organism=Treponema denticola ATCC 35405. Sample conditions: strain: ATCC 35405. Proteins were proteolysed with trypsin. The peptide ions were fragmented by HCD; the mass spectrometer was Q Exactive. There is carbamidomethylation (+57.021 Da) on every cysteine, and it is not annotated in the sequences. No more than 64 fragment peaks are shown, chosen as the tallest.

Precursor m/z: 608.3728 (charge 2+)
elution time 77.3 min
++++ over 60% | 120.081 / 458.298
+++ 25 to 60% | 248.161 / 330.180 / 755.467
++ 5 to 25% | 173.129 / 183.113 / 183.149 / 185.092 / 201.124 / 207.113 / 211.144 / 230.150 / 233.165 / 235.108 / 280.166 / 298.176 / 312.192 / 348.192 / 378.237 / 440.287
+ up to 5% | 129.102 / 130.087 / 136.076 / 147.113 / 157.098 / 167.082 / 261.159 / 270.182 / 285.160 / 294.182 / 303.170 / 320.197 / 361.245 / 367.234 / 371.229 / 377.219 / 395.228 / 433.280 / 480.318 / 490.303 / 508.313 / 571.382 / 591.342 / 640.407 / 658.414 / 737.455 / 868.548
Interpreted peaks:
120.081 F immonium
458.298 y4
330.180 b3-H2O
755.467 y7
248.161 y2
233.165 internal FI-CO
201.124 b2
312.192 internal PIT
211.144 internal IP
183.149 internal IP-CO
280.166 internal IPS-H2O
183.113 b2-H2O
235.108 internal SF
298.176 internal IPS
173.129 a2
185.092 internal PS
348.192 b3
207.113 internal SF-CO
378.237 y7^2
230.150 y2-H2O
440.287 y4-H2O
395.228 internal PSIP
167.082 internal PS-H2O
129.102 y1-H2O
571.382 y5
658.414 y6
294.182 internal PIT-H2O
147.113 y1
508.313 y9^2
361.245 y3
261.159 internal FI
320.197 a3
737.455 y7-H2O
157.098 internal PS-CO
868.548 y8
130.087 y1-NH3
640.407 y6-H2O
Best match: ISFIPSIPITK
Probability: 99%
PTMs: none
Mass error: +2.9 ppm
Protein: OmpA family protein (TDE_2028, Q73L37)
Location: 575-585
Precursor neutral mass: 1214.731 Da
Order not shown by the fragments: I1-S2